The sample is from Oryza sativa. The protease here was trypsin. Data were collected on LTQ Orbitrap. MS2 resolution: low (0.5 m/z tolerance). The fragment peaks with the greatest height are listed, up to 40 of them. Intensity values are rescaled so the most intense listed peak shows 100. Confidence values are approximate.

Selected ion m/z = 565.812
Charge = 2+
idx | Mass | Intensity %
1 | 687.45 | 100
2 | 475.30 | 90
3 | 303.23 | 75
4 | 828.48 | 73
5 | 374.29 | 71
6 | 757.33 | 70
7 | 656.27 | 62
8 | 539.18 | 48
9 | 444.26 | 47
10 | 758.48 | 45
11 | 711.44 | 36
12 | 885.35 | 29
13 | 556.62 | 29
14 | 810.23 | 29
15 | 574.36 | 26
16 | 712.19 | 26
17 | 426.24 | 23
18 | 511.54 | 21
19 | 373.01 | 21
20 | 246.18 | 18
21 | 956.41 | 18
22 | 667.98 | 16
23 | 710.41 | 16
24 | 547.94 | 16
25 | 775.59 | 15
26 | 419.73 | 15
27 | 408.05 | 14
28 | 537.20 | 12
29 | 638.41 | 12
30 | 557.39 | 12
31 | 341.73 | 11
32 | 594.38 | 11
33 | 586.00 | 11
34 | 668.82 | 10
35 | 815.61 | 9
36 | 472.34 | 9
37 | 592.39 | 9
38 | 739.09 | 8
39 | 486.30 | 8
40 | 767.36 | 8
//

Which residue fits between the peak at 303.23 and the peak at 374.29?
Delta = 71.06; match: alanine (A) (residue mass 71.04).

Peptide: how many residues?
Its length is 12 residues.

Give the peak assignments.
m/z 246.18: y2
m/z 303.23: y3
m/z 374.29: y4
m/z 426.24: b5-H2O
m/z 444.26: b5
m/z 475.30: y5
m/z 574.36: y6
m/z 638.41: b7-H2O
m/z 656.27: b7
m/z 687.45: y7
m/z 757.33: b8
m/z 758.48: y8
m/z 828.48: b9
m/z 885.35: b10
m/z 956.41: b11

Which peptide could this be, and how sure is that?
GSDLAIVTAGAR
ID confidence: 0.99
Also possible: none close

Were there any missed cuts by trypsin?
Zero missed sites.